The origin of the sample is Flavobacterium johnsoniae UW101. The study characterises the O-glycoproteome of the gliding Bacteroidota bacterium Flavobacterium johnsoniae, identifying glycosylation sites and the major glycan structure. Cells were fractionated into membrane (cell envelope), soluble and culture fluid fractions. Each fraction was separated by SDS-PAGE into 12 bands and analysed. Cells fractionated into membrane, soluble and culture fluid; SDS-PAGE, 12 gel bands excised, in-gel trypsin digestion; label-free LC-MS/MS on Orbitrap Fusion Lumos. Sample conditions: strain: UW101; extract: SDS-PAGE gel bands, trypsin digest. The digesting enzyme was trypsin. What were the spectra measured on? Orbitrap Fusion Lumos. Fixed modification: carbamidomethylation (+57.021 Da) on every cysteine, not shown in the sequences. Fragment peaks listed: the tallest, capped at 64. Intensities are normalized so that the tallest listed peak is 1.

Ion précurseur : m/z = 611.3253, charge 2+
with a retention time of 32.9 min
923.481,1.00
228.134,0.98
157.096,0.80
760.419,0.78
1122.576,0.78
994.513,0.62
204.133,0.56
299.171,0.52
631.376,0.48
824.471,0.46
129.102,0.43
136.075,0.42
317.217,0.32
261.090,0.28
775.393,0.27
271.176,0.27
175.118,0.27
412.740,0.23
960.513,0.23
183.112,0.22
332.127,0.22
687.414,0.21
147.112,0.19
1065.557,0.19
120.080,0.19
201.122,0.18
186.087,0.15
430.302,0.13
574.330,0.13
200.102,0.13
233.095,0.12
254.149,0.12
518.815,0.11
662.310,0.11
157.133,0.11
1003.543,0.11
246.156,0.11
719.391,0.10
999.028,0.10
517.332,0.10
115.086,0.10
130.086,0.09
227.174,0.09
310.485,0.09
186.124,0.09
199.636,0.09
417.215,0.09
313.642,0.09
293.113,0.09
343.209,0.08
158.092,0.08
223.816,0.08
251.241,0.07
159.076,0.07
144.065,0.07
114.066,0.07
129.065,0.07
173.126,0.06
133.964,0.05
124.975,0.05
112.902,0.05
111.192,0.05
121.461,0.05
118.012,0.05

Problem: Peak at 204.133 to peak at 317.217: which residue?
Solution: The match is leucine or isoleucine (L/I): gap 113.084, residue mass 113.084.

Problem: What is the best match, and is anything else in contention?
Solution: VGAAYENSLLGK
Posterior probability: 0.99
Close rivals: none

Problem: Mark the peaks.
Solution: 129.065 = internal GA | 129.102 = a2 | 130.086 = y1-NH3 | 136.075 = imm. Y | 147.112 = y1 | 157.096 = b2 | 173.126 = internal SL-CO | 183.112 = internal SL-H2O | 186.124 = y2-H2O | 200.102 = internal GAA | 201.122 = internal SL | 204.133 = y2 | 227.174 = internal LL | 228.134 = b3 | 271.176 = a4 | 293.113 = internal YE | 299.171 = b4 | 317.217 = y3 | 430.302 = y4 | 517.332 = y5 | 631.376 = y6 | 760.419 = y7 | 923.481 = y8 | 994.513 = y9 | 1065.557 = y10 | 1122.576 = y11

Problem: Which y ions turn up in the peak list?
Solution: y1, y2, y3, y4, y5, y6, y7, y8, y9, y10 and y11.

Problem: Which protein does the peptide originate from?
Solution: Porin (Fjoh_1926, A5FIK3), residues 330 to 341.

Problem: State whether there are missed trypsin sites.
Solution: None present.